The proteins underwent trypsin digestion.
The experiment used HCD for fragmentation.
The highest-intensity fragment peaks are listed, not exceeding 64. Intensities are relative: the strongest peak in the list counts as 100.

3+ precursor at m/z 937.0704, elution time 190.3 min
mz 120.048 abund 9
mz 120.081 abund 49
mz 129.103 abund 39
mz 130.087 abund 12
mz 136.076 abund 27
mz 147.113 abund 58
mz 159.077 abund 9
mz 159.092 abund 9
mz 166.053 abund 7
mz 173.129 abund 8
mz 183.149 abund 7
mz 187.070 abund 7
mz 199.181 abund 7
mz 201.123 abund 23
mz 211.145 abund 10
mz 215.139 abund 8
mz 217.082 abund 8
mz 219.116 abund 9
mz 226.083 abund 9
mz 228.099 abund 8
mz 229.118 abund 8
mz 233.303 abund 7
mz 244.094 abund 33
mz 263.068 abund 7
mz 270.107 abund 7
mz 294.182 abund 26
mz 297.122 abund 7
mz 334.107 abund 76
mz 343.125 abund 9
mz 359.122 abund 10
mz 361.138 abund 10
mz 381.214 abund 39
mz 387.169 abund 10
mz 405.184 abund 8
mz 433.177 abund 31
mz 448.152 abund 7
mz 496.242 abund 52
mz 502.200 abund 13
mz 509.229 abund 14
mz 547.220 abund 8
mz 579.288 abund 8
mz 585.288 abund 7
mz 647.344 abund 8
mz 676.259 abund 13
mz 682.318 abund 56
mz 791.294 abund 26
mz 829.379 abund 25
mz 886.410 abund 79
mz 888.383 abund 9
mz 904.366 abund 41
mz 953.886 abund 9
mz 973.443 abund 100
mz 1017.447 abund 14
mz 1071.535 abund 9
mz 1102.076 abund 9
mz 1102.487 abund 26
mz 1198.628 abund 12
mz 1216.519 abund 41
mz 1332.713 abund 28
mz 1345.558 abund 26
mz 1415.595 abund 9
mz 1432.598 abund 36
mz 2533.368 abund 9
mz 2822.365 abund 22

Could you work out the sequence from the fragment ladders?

The precursor, m/z 937.0704 with charge state 3+, has neutral mass 2808.189 Da.

y ladder, starting at 19.018 for water plus a proton, read from the C-terminus:
y1 147.113: +128.095 = K
y2 294.182: +147.069 = F
y3 381.214: +87.032 = S
y4 496.242: +115.028 = D
y5 682.318: +186.076 = W
y6 829.379: +147.061 = F
y7 886.410: +57.031 = G
y8 973.443: +87.033 = S
y9 1102.487: +129.044 = E
y10 1216.519: +114.032 = N
y11 1345.558: +129.039 = E
y12 1432.598: +87.040 = S
Subtracting the last y ion from MH+: 1376.60 = an unassigned stretch

We read the b series from the N-terminus, starting from a proton (1.007):
b? 187.070: +186.063 = possibly W, or A + D, or E + G
b? 334.107: +147.037 = M(+15.99)
b? 433.177: +99.070 = V
b? 547.220: +114.043 = N
b? 676.259: +129.039 = E
b? 791.294: +115.035 = D
b? 904.366: +113.072 = L/I
b? 1017.447: +113.081 = L/I

Between the cleavages of b 1017.447 and y 1432.598, by the precursor mass: 360.16 = an unassigned stretch

Putting the steps together: [gap 186.063]M(ox)VNEDLL[gap 360.16]SENESGFWDSFK. This is not a full sequence. Any L could be I.

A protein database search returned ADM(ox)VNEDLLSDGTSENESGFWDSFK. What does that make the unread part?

AD accounts for the 186.063 gap (calc. 186.064).
SDGT accounts for the 360.16 gap (calc. 360.128).
Whole peptide: calculated 2808.171 Da, measured 2808.189.

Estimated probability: 0.99
Identified fragments: 120.08 [imm. F], 129.10 [y1-H2O+], 130.09 [y1-NH3+], 147.11 [y1+], 159.08 [a2+], 159.09 [imm. W], 173.13 [int. LS-CO], 187.07 [b2+], 201.12 [int. LS], 217.08 [int. SE], 226.08 [int. NE-H2O], 229.12 [int. DL], 244.09 [int. NE], 263.07 [int. DM(ox)], 270.11 [b3-CH4SO+], 294.18 [y2+], 334.11 [b3+], 359.12 [int. NED], 361.14 [int. SDGT], 381.21 [y3+], 433.18 [b4+], 496.24 [y4+], 547.22 [b5+], 676.26 [b6+], 682.32 [y5+], 791.29 [b7+], 829.38 [y6+], 886.41 [y7+], 904.37 [b8+], 973.44 [y8+], 1017.45 [b9+], 1102.49 [y9+], 1216.52 [y10+], 1345.56 [y11+], 1415.60 [y12-NH3+], 1432.60 [y12+]